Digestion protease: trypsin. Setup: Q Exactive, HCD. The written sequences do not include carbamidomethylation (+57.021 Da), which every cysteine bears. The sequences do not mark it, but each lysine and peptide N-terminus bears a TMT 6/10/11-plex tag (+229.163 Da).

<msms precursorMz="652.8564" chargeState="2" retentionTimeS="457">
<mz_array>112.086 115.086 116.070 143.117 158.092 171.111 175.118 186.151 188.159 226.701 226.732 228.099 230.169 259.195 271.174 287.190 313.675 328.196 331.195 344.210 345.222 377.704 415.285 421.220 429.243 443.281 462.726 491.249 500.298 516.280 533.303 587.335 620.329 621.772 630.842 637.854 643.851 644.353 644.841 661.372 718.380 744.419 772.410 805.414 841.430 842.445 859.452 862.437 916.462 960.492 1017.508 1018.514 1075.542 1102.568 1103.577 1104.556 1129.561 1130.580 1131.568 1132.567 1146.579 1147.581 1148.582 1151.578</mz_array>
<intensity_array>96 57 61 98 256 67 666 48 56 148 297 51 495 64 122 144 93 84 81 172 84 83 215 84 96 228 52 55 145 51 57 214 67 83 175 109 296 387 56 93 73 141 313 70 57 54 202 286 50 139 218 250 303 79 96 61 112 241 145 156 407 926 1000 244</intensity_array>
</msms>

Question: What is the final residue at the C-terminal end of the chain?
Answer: Arginine, symbol R.

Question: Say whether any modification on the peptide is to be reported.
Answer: No, nothing to report.

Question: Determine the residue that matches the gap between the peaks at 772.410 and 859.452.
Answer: The distance between the peaks is 87.042, which fits the residue mass of serine (S), 87.032.

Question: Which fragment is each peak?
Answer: y1 175.12, y3 345.22, y5 533.30, y6 661.37, y7 718.38, y8 805.41, y9 862.44, y11 1018.51, b1 287.19, b2 344.21, b3 443.28, b4 500.30, b5 587.34, b6 644.35, b7 772.41, b8 859.45, b9 960.49, b10 1017.51, b11 1130.58, y1-NH3 158.09, y2-NH3 271.17, y3-NH3 328.20, y4-NH3 429.24, y5-NH3 516.28, b8-H2O 841.43, a1 259.20, a3 415.29, a7 744.42, precursor-H2O^2 643.85, GL-CO internal 143.12, GL internal 171.11, immonium R-NH3 112.09, whole tag 230.17, b8-H2O iso1 842.45, b11 iso1 1131.57, b11 iso2 1132.57

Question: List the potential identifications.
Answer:
  GGVGSGQSTGLR: high, 99%

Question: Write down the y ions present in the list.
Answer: y1, y3, y5, y6, y7, y8, y9 and y11.

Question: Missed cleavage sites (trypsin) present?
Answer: The peptide contains none.

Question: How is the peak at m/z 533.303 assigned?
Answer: m/z 533.303 corresponds to y5, i.e. the last 5 residues (STGLR), charge 1+.

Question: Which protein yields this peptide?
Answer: Probable galacturonosyltransferase 9 (GAUT9, Q9FWA4), residues 10 to 21 (other genes whose proteins hold it: 1).